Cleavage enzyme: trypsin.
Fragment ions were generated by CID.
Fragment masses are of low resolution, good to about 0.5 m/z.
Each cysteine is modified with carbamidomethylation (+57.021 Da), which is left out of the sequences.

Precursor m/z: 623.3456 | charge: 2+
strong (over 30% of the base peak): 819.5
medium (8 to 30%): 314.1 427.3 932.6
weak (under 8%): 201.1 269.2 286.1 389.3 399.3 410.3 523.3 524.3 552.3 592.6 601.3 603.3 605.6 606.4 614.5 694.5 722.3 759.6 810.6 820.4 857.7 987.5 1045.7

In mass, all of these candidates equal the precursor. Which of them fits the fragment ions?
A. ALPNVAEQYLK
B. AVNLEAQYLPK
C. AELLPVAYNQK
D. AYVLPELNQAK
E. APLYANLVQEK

Choice C (AELLPVAYNQK). Counting the matched b and y ions gives 0 for A, 0 for B, 14 for C, 0 for D and 0 for E.

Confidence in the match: 99%
Explained peaks: 819.5: y7, 314.1: b3, 427.3: b4, 932.6: y8, 399.3: a4, 201.1: b2, 552.3: y4, 1045.7: y9, 389.3: y3, 694.5: b7, 614.5: parent-H2O(2+), 820.4: y7 iso1, 523.3: y9(2+), 524.3: b5